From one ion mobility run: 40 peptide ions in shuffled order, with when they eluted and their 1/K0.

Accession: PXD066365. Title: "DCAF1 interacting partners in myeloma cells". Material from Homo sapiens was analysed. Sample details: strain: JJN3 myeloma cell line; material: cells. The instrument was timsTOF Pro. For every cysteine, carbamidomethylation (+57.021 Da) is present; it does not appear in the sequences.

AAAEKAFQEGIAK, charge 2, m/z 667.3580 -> 1/K0 0.973, RT 41.8 min
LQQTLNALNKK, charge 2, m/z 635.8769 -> 1/K0 0.951, RT 38.6 min
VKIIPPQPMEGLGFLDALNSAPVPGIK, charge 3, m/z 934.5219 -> 1/K0 1.019, RT 109.2 min
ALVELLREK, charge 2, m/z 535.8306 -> 1/K0 0.874, RT 59.7 min
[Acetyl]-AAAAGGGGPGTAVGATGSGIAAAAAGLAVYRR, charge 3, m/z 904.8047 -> 1/K0 1.210, RT 97.7 min
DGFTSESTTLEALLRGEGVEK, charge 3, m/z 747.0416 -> 1/K0 0.979, RT 101.8 min
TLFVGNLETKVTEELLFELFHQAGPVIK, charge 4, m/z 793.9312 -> 1/K0 0.982, RT 117.1 min
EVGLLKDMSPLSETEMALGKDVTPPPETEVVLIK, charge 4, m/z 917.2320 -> 1/K0 1.053, RT 106.5 min
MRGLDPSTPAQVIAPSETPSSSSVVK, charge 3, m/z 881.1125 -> 1/K0 0.958, RT 75.5 min
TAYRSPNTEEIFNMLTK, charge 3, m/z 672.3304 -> 1/K0 0.834, RT 92.3 min
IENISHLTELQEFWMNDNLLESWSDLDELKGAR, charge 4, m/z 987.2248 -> 1/K0 1.032, RT 113.3 min
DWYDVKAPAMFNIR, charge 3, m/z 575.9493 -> 1/K0 0.776, RT 96.7 min
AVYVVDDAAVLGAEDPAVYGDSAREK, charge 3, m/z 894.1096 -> 1/K0 1.075, RT 89.3 min
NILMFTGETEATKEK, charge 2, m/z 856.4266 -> 1/K0 1.109, RT 66.7 min
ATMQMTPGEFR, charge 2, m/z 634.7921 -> 1/K0 0.904, RT 60.0 min
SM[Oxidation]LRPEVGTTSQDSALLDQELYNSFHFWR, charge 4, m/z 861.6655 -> 1/K0 0.998, RT 104.6 min
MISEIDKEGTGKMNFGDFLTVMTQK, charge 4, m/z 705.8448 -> 1/K0 0.951, RT 98.7 min
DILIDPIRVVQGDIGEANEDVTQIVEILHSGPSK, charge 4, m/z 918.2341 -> 1/K0 1.026, RT 118.7 min
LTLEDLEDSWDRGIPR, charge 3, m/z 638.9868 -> 1/K0 0.890, RT 101.4 min
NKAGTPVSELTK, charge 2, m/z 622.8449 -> 1/K0 0.882, RT 36.0 min
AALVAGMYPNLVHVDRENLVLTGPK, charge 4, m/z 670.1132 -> 1/K0 0.928, RT 92.6 min
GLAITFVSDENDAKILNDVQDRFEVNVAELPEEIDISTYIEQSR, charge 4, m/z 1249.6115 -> 1/K0 1.063, RT 128.0 min
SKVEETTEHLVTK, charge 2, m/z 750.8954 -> 1/K0 1.003, RT 38.1 min
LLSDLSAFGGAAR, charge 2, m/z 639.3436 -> 1/K0 0.904, RT 81.4 min
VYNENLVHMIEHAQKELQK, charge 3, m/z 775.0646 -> 1/K0 0.972, RT 85.3 min
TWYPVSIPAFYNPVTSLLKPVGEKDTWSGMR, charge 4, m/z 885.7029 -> 1/K0 1.075, RT 110.8 min
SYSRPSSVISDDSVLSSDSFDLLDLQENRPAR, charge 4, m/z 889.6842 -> 1/K0 0.989, RT 97.9 min
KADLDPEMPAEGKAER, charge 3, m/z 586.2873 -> 1/K0 0.843, RT 42.2 min
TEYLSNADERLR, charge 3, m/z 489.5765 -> 1/K0 0.778, RT 49.0 min
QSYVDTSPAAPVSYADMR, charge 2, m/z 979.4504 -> 1/K0 1.119, RT 75.0 min
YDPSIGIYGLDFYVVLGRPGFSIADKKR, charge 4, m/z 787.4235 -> 1/K0 0.944, RT 106.5 min
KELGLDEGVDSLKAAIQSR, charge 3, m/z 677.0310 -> 1/K0 0.948, RT 84.3 min
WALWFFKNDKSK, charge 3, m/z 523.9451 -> 1/K0 0.786, RT 87.9 min
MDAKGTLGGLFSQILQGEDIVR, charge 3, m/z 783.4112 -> 1/K0 0.912, RT 110.5 min
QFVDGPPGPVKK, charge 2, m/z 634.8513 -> 1/K0 0.927, RT 42.9 min
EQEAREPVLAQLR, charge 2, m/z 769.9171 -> 1/K0 1.009, RT 54.6 min
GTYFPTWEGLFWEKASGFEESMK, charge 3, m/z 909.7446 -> 1/K0 0.983, RT 110.4 min
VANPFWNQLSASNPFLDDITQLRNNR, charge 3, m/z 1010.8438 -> 1/K0 1.036, RT 109.9 min
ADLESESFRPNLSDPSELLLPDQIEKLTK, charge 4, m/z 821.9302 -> 1/K0 1.068, RT 102.3 min
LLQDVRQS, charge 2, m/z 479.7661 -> 1/K0 0.816, RT 44.4 min